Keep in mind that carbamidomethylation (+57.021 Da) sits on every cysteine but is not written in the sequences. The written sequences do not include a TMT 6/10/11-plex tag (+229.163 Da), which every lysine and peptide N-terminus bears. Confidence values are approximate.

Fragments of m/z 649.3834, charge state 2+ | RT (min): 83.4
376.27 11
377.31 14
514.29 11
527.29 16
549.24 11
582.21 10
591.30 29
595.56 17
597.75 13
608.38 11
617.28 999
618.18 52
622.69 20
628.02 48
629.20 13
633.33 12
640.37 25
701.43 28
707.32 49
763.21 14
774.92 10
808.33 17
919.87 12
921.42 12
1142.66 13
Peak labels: y4 = 707.32 | b3 +M[Oxidation]LT = 591.30 | parent-18^2 = 640.37
Ranking: {"M[Oxidation]LTPSFK": 0.90}
Molecular formula: C54[13C]8H102N10[15N]2O15S; Precursor error: +0.4 ppm; Explained intensity: 7%; Cleavages seen: 1 of 6; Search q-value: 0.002; Source protein: Long chain acyl-CoA synthetase 7 (PAPYR_3530, A0ABQ8UMS4); Observed mass: 1296.752 Da

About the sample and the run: The specimen is from Paratrimastix pyriformis. Sample conditions: material: cells; tmt channels: differential centrifugation subcellular fractions (LOPIT). Proteins were cut into peptides with trypsin. MS2 spectra: CID, acquired on Orbitrap Fusion. Low-resolution MS/MS; allow 0.5 m/z on fragment masses.